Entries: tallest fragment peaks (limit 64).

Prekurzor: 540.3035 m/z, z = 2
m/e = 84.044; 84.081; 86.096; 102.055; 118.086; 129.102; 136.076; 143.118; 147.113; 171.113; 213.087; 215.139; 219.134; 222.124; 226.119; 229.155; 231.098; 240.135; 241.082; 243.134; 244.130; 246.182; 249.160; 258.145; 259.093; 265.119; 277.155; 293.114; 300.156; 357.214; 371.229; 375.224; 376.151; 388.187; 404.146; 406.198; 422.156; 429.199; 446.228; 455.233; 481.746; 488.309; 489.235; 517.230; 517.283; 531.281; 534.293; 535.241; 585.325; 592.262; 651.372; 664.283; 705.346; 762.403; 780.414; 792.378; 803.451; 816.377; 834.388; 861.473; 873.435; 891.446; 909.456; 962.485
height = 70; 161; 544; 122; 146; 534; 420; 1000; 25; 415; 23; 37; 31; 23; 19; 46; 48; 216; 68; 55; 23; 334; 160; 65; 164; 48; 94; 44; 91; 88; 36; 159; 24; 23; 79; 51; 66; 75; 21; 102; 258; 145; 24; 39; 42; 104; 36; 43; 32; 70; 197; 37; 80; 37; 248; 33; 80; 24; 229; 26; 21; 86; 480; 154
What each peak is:
118.086 y1 +V
219.134 y2 +T
803.451 y7
277.155 b2 +YL
861.473 b7
249.160 a2
84.081 immonium K-NH3
86.096 immonium L/I
136.076 immonium Y
Sequence: YLDLDKITV [low, 40%]
Looks chimeric with: GLEEYLEKV, charge 2, m/z 540.28; its peaks: b2 171.113, y2 246.182, b3 300.156, y3 375.224, b4 429.199, y4 488.309, b5 592.262, y5 651.372, b6 705.346, y6 780.414, b7 834.388, y7 909.456, b8 962.485

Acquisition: Source organism: Homo sapiens. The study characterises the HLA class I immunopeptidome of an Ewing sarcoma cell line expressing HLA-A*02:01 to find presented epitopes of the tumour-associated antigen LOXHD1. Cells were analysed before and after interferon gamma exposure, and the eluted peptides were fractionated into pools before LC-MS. The peptides were not produced by a protease digestion step. Fragmentation was carried out by HCD, with Orbitrap Fusion as the instrument.